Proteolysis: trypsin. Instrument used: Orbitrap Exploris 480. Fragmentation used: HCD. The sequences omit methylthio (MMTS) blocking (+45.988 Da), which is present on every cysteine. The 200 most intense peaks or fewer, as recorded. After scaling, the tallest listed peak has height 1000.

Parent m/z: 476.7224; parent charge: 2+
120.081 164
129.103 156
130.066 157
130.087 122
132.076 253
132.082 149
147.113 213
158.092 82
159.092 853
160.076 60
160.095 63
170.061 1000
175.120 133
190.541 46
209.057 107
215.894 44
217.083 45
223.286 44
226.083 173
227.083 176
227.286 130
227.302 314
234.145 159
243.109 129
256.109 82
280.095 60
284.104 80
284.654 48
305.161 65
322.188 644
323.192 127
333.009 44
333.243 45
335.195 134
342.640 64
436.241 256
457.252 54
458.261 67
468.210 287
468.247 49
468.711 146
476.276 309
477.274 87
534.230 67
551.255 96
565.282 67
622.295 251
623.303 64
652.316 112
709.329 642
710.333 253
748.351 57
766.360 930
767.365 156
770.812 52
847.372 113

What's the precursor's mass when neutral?
951.430 Da = 2 × (m/z − 1.00728).

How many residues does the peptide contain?
9 residues.

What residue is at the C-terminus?
Lysine (K).

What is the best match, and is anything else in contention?
WGGSETTSK [secure]

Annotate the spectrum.
| m/z | ion |
|---|---|
| 129.10 | y1-H2O |
| 130.09 | y1-NH3 |
| 147.11 | y1 |
| 159.09 | imm. W |
| 160.10 | imm. W M+1 |
| 217.08 | internal-SE |
| 234.15 | y2 |
| 335.20 | y3 |
| 436.24 | y4 |
| 468.21 | prec-NH3 2+ |
| 468.71 | prec-NH3 2+ M+1 |
| 565.28 | y5 |
| 652.32 | y6 |
| 748.35 | y8-H2O |
| 766.36 | y8 |
| 767.37 | y8 M+1 |

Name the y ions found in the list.
y1, y2, y3, y4, y5, y6 and y8.

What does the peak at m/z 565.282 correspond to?
That's y5 at m/z 565.282, in other words the last 5 residues (ETTSK), charge 1+.

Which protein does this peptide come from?
Protein DETOXIFICATION 35 (DTX35, F4JTB3), residues 476 to 484 (shared; other genes: 2).